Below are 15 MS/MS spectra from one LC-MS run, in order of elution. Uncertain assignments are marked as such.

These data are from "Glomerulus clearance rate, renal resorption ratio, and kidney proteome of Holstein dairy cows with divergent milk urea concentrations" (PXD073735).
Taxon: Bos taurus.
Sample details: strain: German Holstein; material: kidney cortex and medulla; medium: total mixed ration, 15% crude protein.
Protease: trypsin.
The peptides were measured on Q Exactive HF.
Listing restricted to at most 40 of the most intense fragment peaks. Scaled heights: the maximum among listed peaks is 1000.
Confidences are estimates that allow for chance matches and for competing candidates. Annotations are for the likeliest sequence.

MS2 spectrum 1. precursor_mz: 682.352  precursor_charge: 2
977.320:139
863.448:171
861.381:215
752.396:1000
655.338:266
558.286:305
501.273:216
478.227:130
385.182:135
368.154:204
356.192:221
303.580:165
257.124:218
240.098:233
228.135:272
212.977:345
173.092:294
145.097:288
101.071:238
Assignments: 752.396 = y7; 558.286 = y5; 228.135 = b2; 655.338 = y6; 101.071 = imm(Q); 356.192 = b3; 257.124 = internal QQ; 385.182 = internal QQQ; 478.227 = internal PPPGE
Call: VQQQQPPPGEQK
Assignment confidence: good
PTMs: none
Elemental formula: C58H94N18O20
Intensity explained: 55%

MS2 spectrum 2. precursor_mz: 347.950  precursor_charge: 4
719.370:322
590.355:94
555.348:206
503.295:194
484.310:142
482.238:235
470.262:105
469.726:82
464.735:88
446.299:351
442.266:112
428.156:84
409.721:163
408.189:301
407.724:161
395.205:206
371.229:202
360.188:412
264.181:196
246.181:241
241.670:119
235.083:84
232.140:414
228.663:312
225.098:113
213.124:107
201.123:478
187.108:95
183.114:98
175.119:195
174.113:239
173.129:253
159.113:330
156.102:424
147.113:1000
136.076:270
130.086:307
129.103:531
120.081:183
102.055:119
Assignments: 360.188 = y6(2+); 719.370 = y6; 371.229 = b3; 175.119 = y1; 503.295 = y4; 409.721 = y7(2+); 484.310 = b4; 102.055 = imm(E); 470.262 = b9-H2O(2+)
Call: KIEISVSEAEKR
Assignment confidence: firm
PTMs: none
Elemental formula: C59H105N17O21
Intensity explained: 19%

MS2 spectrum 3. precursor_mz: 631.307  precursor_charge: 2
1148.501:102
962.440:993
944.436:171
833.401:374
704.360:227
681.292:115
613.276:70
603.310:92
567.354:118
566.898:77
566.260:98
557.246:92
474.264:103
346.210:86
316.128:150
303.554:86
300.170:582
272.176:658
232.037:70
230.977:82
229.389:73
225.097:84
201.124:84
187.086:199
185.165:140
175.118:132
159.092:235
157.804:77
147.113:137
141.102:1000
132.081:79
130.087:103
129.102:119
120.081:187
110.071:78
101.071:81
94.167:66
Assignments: 962.440 = y8; 272.176 = a2; 300.170 = b2; 833.401 = y7; 159.092 = imm(W); 704.360 = y6; 944.436 = y8-H2O; 316.128 = internal WE; 147.113 = y1; 129.102 = y1-H2O; 474.264 = y4; 130.087 = y1-NH3; 1148.501 = y9; 566.260 = y9-NH3(2+); 603.310 = y5; 346.210 = y3; 201.124 = y2-NH3; 101.071 = imm(Q)
Call: IWEETEQQAK
Assignment confidence: firm
PTMs: none
Elemental formula: C55H84N14O20
Intensity explained: 61%

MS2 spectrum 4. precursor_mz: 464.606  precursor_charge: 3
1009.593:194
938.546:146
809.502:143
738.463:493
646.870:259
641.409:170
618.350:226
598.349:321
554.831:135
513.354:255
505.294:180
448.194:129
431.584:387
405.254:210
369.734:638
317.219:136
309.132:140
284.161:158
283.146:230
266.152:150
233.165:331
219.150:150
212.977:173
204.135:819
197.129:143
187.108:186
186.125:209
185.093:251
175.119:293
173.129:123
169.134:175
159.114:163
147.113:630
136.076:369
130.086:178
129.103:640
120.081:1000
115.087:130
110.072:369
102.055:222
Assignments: 129.103 = y1-H2O; 369.734 = y6(2+); 147.113 = y1; 738.463 = y6; 431.584 = y12(3+); 598.349 = y11(2+); 646.870 = y12(2+); 513.354 = y4; 185.093 = internal PS; 102.055 = imm(E); 405.254 = y7(2+); 1009.593 = y9; 187.108 = internal SV; 505.294 = y9(2+); 130.086 = y1-NH3; 169.134 = a2; 641.409 = y5; 159.114 = internal SV-CO; 284.161 = b3; 266.152 = b3-H2O; 938.546 = y8; 197.129 = b2; 809.502 = y7; 554.831 = y10(2+)
Call: VPSVAEAPQLRPK
Assignment confidence: firm
PTMs: none
Elemental formula: C62H106N18O18
Intensity explained: 57%

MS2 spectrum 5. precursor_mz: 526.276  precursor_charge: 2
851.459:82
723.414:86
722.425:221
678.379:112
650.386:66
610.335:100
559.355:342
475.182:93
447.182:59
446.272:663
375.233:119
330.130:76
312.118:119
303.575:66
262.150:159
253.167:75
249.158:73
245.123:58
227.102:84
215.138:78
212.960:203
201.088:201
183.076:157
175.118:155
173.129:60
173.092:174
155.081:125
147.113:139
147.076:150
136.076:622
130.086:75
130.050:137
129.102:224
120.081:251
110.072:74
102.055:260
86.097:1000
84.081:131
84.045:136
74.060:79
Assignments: 86.097 = imm(L/I); 446.272 = y4; 136.076 = imm(Y); 559.355 = y5; 102.055 = a1; 722.425 = y6; 201.088 = b2; 173.092 = a2; 262.150 = y2; 183.076 = b2-H2O; 175.118 = y1; 84.045 = imm(E-H2O); 312.118 = b3-H2O; 375.233 = y3; 475.182 = b4-H2O; 851.459 = y7; 330.130 = b3; 245.123 = y2-NH3
Call: EAEYIALSR
Assignment confidence: firm
PTMs: none
Elemental formula: C46H74N12O16
Intensity explained: 65%

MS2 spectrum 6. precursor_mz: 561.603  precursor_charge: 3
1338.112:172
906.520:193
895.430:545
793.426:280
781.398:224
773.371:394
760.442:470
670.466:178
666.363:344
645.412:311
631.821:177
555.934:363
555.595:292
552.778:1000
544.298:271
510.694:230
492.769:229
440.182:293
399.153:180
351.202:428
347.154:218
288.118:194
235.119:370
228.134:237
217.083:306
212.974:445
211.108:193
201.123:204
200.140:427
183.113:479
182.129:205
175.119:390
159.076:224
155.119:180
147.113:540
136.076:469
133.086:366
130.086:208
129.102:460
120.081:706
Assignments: 760.442 = y6; 136.076 = imm(Y); 773.371 = y13(2+); 175.119 = y1; 235.119 = b2; 555.934 = precursor-NH3(3+); 645.412 = y5; 555.595 = precursor-H2O(3+); 510.694 = b9-H2O(2+); 492.769 = y8(2+); 399.153 = internal PGED; 631.821 = y10(2+)
Call: HPGEDYSHDLMLLR
Assignment confidence: firm
PTMs: none
Elemental formula: C73H111N21O23S
Intensity explained: 29%

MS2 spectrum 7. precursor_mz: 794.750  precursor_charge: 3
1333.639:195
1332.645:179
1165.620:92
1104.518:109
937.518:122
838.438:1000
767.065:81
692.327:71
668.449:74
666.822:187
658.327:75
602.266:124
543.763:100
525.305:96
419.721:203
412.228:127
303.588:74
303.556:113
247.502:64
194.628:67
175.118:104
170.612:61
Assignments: 838.438 = y7; 419.721 = y7(2+); 1333.639 = b14 13C; 666.822 = b14(2+); 1332.645 = b14; 412.228 = y3; 937.518 = y8; 1104.518 = b12; 543.763 = b12-H2O(2+); 525.305 = y4; 1165.620 = y10; 692.327 = internal PTDIHQ
Call: AGGMATTGKETVLDIVPTDIHQK
Assignment confidence: good
PTMs: none
Elemental formula: C102H172N28O35S
Intensity explained: 75%

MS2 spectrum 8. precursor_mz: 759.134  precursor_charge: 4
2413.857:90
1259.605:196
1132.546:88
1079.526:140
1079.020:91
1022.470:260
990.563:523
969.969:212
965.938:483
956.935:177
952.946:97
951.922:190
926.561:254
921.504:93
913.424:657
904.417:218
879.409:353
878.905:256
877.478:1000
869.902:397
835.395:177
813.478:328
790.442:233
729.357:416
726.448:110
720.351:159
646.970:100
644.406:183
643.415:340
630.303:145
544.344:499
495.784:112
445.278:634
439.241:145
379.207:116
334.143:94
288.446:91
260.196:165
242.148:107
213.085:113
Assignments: 877.478 = y8; 445.278 = y4; 990.563 = y9; 544.344 = y5; 965.938 = b17(2+); 729.357 = b13(2+); 869.902 = b16-H2O(2+); 879.409 = b16(2+) 13C; 643.415 = y6; 813.478 = y8-CH4SO; 1022.470 = b18(2+); 878.905 = b16(2+); 926.561 = y9-CH4SO; 790.442 = y7; 1259.605 = b11; 835.395 = b15(2+); 956.935 = b17-H2O(2+); 260.196 = y2; 720.351 = b13-H2O(2+); 630.303 = b11(2+); 439.241 = y8(2+); 1079.526 = b19(2+) 13C; 379.207 = b3; 213.085 = internal PD; 495.784 = y9(2+); 726.448 = y7-CH4SO; 242.148 = b2; 334.143 = internal SM[Oxidation]V; 1079.020 = b19(2+)
Call: IQHSITAQDHQPTPDSC[Propionamide]IISM[Oxidation]VVGQLK
Assignment confidence: firm
PTMs: propionamide on C17 and oxidation on M21
Elemental formula: C129H213N37O43S2
Intensity explained: 80%

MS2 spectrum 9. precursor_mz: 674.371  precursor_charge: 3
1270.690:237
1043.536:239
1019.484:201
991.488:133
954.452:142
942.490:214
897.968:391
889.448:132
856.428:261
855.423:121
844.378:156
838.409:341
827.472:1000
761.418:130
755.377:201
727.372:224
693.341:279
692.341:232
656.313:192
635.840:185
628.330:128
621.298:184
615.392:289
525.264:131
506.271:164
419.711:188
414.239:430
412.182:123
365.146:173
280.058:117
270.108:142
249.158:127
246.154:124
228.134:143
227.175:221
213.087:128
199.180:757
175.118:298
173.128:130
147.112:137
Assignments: 827.472 = y8; 199.180 = a2; 414.239 = y8(2+); 897.968 = y18(2+); 175.118 = y1; 615.392 = y6; 1043.536 = y10; 227.175 = b2; 942.490 = y9; 635.840 = y12(2+); 228.134 = internal IN; 270.108 = internal GPD; 889.448 = y18-NH3(2+); 525.264 = internal PDGALA; 213.087 = internal PD
Call: LLGPDAAINLTDPDGALAKR
Assignment confidence: good
PTMs: none
Elemental formula: C88H149N25O29
Intensity explained: 51%

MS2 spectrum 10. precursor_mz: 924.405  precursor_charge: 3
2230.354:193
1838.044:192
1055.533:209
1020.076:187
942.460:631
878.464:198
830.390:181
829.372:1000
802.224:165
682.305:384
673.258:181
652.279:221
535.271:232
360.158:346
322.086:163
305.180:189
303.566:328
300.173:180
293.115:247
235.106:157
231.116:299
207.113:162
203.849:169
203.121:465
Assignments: 829.372 = y7; 942.460 = y8; 203.121 = a2; 682.305 = y6; 360.158 = b3; 231.116 = b2; 535.271 = y5; 1055.533 = y9; 878.464 = y8-CH4SO; 305.180 = y3; 207.113 = internal AY-CO; 235.106 = internal AY
Call: MVEYEEAQAYADDNSLLFM[Oxidation]ETSAK
Assignment confidence: good
PTMs: oxidation on M19
Elemental formula: C119H179N27O45S2
Intensity explained: 64%

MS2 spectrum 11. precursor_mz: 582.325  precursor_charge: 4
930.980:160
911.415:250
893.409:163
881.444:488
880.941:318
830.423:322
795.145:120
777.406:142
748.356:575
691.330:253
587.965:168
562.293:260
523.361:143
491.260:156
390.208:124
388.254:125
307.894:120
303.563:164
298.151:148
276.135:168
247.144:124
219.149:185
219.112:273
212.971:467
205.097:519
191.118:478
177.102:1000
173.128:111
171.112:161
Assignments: 748.356 = y7; 562.293 = y5; 691.330 = y6; 911.415 = y8; 893.409 = y8-H2O; 171.112 = b2; 491.260 = y4; 777.406 = b8-NH3; 390.208 = y3
Call: AVVQDPALKPLALVYGEATSQR
Assignment confidence: good
PTMs: none
Elemental formula: C104H172N28O32
Intensity explained: 27%

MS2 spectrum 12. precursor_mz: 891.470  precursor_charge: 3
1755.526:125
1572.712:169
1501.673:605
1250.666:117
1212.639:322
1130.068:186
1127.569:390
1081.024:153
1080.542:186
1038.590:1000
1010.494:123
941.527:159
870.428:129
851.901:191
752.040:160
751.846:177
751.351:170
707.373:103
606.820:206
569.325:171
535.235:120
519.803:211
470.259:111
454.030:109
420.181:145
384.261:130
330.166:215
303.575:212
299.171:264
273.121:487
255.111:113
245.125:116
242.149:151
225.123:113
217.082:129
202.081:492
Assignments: 1038.590 = y10; 1212.639 = y11; 330.166 = b3; 519.803 = y10(2+); 606.820 = y11(2+); 569.325 = internal PGITIS; 941.527 = y9; 217.082 = b2
Call: SELATYPGITISNIC[Propionamide]PGPVQSNIVK
Assignment confidence: tentative

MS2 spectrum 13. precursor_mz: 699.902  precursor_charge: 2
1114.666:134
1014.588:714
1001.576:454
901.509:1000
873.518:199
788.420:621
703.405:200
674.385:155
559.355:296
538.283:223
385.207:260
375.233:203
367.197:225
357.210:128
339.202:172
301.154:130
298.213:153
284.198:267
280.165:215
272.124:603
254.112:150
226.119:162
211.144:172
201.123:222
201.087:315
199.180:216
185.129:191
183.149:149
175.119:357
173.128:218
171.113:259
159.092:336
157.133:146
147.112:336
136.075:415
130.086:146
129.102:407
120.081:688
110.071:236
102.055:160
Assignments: 901.509 = y8; 1014.588 = y9; 788.420 = y7; 272.124 = b3; 175.119 = y1; 201.087 = b2; 559.355 = y5; 385.207 = b4; 367.197 = b4-H2O; 201.123 = internal LS; 173.128 = internal LS-CO; 375.233 = y3; 185.129 = internal AL; 102.055 = a1; 674.385 = y6; 298.213 = internal ALL; 254.112 = b3-H2O; 157.133 = internal AL-CO; 357.210 = a4
Call: EAALLLNDALSIR
Assignment confidence: firm
PTMs: none
Elemental formula: C61H107N17O20
Intensity explained: 53%
Probable second peptide in the scan: VAIIGAGISGLASIR, charge 2, m/z 699.43; its peaks: 171.113 = b2; 284.198 = b3; 703.405 = y7; 873.518 = y9; 1001.576 = y11

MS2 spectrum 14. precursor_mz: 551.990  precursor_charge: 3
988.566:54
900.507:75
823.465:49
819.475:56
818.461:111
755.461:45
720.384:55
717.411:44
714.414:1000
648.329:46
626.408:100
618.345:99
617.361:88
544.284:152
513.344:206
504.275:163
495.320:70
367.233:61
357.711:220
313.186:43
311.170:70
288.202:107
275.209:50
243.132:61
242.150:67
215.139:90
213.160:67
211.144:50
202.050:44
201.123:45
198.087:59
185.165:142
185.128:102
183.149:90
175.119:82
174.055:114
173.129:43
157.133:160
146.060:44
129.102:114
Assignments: 714.414 = y6; 357.711 = y6(2+); 504.275 = y4; 157.133 = a2; 288.202 = y2; 185.128 = b2; 215.139 = internal EL-CO; 183.149 = internal PL-CO; 617.361 = y5; 175.119 = y1; 900.507 = y8; 242.150 = internal LQ; 243.132 = internal EL; 211.144 = internal PL; 823.465 = b8-H2O; 201.123 = internal SL; 173.129 = internal SL-CO; 313.186 = b3
Call: ALQSLLQSVPLSELR
Assignment confidence: firm
PTMs: none
Elemental formula: C73H128N20O23
Intensity explained: 58%

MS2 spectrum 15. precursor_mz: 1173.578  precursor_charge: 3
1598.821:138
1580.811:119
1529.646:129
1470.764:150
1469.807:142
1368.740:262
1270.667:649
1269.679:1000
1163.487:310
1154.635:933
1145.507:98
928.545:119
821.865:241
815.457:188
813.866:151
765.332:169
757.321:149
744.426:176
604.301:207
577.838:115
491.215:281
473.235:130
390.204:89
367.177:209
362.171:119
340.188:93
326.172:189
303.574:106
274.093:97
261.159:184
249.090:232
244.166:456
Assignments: 1269.679 = y13; 1154.635 = y12; 244.166 = y2; 1163.487 = b10; 491.215 = b4; 1368.740 = y14; 249.090 = b2; 604.301 = b5; 815.457 = y9; 261.159 = internal IF; 744.426 = y8; 1469.807 = y15; 1598.821 = y16; 1529.646 = b13-H2O; 362.171 = b3; 1580.811 = y16-H2O; 928.545 = y10; 340.188 = internal PEL; 390.204 = internal FLE
Call: TM[Oxidation]IELSDNENPWTIFLETVDPELAASGATLPK
Assignment confidence: good
PTMs: oxidation on M2
Elemental formula: C156H244N36O54S
Intensity explained: 68%